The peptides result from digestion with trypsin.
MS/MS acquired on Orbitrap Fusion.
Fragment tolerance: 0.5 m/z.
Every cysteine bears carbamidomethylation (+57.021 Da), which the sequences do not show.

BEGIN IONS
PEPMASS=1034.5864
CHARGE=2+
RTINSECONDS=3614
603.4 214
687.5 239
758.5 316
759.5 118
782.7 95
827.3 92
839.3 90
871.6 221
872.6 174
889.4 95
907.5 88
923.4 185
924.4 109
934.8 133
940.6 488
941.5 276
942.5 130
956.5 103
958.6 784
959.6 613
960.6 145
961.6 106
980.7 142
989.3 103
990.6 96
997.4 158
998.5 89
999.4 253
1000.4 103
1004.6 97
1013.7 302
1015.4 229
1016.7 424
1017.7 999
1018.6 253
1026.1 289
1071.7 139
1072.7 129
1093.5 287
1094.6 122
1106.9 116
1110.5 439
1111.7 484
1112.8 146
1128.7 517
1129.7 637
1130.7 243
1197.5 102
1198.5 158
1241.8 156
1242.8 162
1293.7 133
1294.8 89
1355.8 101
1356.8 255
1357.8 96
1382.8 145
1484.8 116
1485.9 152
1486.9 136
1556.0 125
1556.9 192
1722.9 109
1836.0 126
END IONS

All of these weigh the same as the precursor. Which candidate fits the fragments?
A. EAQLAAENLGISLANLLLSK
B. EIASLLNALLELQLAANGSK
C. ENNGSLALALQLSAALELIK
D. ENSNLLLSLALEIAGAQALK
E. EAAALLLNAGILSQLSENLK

Chosen: A (EAQLAAENLGISLANLLLSK). b and y ion matches: 16 for A, 0 for B, 4 for C, 3 for D and 2 for E.

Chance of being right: 99%
Fragment ions:
m/z 687.5: y6
m/z 758.5: y7
m/z 759.5: y7 isotope
m/z 827.3: b8
m/z 871.6: y8
m/z 934.8: y18^2+
m/z 940.6: b9
m/z 941.5: b9 isotope
m/z 958.6: y9
m/z 959.6: y9 isotope
m/z 1071.7: y10
m/z 1093.5: b11-NH3
m/z 1094.6: b11-NH3 isotope
m/z 1110.5: b11
m/z 1128.7: y11
m/z 1197.5: b12
m/z 1241.8: y12
m/z 1293.7: b13-NH3
m/z 1294.8: b13-NH3 isotope
m/z 1355.8: y13
m/z 1484.8: y14
m/z 1556.0: y15